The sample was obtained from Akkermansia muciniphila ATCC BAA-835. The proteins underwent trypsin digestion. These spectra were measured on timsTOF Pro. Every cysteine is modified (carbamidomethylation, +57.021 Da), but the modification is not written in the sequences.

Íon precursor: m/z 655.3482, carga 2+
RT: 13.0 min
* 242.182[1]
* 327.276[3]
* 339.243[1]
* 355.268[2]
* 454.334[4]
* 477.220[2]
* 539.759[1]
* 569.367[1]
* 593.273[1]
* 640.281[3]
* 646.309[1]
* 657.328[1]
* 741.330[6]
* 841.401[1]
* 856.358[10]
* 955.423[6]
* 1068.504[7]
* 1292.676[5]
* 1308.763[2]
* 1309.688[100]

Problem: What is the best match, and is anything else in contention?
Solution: KIIVDTYGGMGR [99%]

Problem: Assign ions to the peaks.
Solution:
precursor	1309.688
y(8)	856.358
y(10)	1068.504
y(7)	741.330
y(9)	955.423
b(4)	454.334
a(3)	327.276
y(6)	640.281
y(5)	477.220
b(3)	355.268
b(5)	569.367
b(2)	242.182